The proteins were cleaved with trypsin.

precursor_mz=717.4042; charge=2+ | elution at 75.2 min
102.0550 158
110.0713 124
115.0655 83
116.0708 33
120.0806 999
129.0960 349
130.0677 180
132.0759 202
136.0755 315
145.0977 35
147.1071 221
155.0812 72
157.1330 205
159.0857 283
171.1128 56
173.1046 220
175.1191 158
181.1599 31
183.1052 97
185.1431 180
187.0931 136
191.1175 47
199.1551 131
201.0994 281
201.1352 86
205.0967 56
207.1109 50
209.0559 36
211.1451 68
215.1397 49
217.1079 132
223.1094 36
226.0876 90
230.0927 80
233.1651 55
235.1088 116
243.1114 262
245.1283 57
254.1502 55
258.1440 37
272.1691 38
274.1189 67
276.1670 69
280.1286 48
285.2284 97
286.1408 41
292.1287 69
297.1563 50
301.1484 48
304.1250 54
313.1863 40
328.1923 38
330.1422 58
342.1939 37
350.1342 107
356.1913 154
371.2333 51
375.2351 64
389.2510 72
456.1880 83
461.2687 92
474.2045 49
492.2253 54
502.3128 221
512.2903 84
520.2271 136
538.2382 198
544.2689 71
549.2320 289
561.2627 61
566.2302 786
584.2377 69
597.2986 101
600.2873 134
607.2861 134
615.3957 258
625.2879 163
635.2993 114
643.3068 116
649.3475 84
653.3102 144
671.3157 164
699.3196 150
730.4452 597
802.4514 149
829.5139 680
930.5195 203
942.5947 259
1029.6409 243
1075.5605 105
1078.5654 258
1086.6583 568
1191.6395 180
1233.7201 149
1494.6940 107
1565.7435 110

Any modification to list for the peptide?
No.

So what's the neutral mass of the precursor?
1432.794 Da, from (m/z − 1.00728) × 2.

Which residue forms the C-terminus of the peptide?
Residue: arginine (R).

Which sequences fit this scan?
* EAFGSLVDIIITR | secure

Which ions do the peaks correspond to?
m/z 102.06: a1
m/z 120.08: imm(F)
m/z 175.12: y1
m/z 258.14: int(GSL)
m/z 274.12: int(FGS-H2O)
m/z 276.17: y2
m/z 292.13: int(FGS)
m/z 330.14: b3-H2O
m/z 389.25: y3
m/z 730.45: y6
m/z 829.51: y7
m/z 942.59: y8
m/z 1086.66: y10
m/z 1233.72: y11

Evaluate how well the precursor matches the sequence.
The calculated m/z comes out at 717.4036, for an error of +0.9 ppm.

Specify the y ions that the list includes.
y1, y2, y3, y6, y7, y8, y10 and y11.

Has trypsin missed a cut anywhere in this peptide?
None were missed.